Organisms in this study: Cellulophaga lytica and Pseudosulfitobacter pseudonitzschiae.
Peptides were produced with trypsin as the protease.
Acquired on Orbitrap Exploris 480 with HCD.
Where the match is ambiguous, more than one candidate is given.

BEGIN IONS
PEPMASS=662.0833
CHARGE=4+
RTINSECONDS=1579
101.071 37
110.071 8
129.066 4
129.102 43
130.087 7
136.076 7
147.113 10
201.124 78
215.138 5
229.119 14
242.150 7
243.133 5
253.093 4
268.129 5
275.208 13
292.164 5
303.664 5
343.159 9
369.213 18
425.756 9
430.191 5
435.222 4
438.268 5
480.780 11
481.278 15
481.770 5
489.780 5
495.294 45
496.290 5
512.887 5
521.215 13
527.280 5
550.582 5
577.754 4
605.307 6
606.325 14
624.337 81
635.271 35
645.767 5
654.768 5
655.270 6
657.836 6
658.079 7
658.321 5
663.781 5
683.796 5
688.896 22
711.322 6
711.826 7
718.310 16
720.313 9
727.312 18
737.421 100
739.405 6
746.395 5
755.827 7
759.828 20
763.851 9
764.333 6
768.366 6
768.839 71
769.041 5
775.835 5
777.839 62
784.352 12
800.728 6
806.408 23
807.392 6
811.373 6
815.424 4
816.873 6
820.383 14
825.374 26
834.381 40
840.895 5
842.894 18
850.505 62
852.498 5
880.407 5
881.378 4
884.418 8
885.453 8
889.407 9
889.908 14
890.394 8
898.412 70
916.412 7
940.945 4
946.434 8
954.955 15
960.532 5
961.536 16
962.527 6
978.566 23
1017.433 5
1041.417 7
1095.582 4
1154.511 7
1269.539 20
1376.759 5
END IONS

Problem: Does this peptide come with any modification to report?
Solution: Modifications to report: none.

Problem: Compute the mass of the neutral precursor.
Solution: It is 2644.304 Da, since (m/z − 1.00728) × 4 gives that value.

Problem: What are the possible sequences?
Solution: DINSDKNETHDPSTLQILEGYKK
Confidence: 99%

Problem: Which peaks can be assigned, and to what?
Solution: 737.421 y6+, 624.337 y5+, 201.124 a2+, 768.839 b14-H2O++, 898.412 b16++, 850.505 y7+, 777.839 b14++, 495.294 y4+, 129.102 y1-H2O+, 834.381 b15++, 101.071 Q immonium, 635.271 b11++, 825.374 b15-H2O++, 806.408 y21+++, 978.566 y8+, 688.896 y12++, 1269.539 b11+, 369.213 y6++, 727.312 b13++, 718.310 b13-H2O++, 961.536 y8-NH3+, 954.955 b17++, 481.278 y8-NH3++, 229.119 b2+, 606.325 y5-H2O+, 889.908 b16-NH3++, 275.208 y2+, 480.780 y8-H2O++, 147.113 y1+, 889.407 b16-H2O++, 343.159 b3+, 425.756 y7++, 946.434 b17-NH3++, 110.071 H immonium, 242.150 int LQ, 130.087 y1-NH3+, 916.412 b8+, 136.076 Y immonium, 1154.511 b10+, 657.836 p-NH3++++, 683.796 b12++, 527.280 int PSTLQ, 489.780 y8++, 430.191 b4+, 303.664 y5-H2O++, 292.164 int YK, 438.268 y3+, 243.133 int LE, 215.138 int TL, 577.754 b10++, 253.093 int HD

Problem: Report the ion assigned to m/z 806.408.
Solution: m/z 806.408 is assigned as y21+++, that is, the last 21 residues (NSDKNETHDPSTLQILEGYKK), charge 3+.

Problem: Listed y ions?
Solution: y1, y2, y3, y4, y5, y6, y7, y8, y12 and y21.